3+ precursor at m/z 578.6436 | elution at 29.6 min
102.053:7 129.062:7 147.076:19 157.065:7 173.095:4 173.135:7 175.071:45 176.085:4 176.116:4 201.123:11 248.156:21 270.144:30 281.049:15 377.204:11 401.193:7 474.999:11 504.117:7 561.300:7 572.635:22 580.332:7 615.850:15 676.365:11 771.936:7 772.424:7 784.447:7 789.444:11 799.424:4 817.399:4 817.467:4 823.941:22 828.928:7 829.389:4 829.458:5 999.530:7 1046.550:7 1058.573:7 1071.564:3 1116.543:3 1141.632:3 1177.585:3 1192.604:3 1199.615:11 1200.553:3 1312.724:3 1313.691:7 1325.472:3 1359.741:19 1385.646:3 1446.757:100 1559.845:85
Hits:
#1 SSLSEALEKIDAIETK (99%)
PTMs: none | Molecular formula: C74H128N18O29 | Calculated monoisotopic mass: 1732.9095 Da | Mass error: -0.3 ppm | Matched intensity: 71% | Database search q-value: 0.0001 | Order taken from the database: L7-E8, D11-I13, T15-K16
Explained peaks:
102.053 7 ?
129.062 7 ?
147.076 19 a_2+
157.065 7 ?
173.095 4 ?
173.135 7 ?
175.071 45 b_2+
176.085 4 ?
176.116 4 ?
201.123 11 internal-SL
248.156 21 y_2+
270.144 30 b_3-H2O+
281.049 15 ?
377.204 11 y_3+
401.193 7 ?
474.999 11 ?
504.117 7 ?
561.300 7 ?
572.635 22 prec-H2O+++
580.332 7 y_10++
615.850 15 y_11++
676.365 11 y_6+
771.936 7 ?
772.424 7 y_7-NH3+
784.447 7 ?
789.444 11 y_7+
799.424 4 ?
817.399 4 b_8+
817.467 4 ?
823.941 22 y_15++
828.928 7 ?
829.389 4 ?
829.458 5 ?
999.530 7 ?
1046.550 7 ?
1058.573 7 b_10+
1071.564 3 ?
1116.543 3 ?
1141.632 3 y_10-H2O+
1177.585 3 ?
1192.604 3 ?
1199.615 11 ?
1200.553 3 ?
1312.724 3 ?
1313.691 7 ?
1325.472 3 ?
1359.741 19 y_12+
1385.646 3 ?
1446.757 100 y_13+
1559.845 85 y_14+

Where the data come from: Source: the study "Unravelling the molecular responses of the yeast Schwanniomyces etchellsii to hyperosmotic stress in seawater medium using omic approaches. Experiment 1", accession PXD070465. Sample conditions: organism: Schwanniomyces etchellsii; strain: CECT 11406; material: yeast cells. Cleavage enzyme: trypsin. Instrument | TripleTOF 6600+.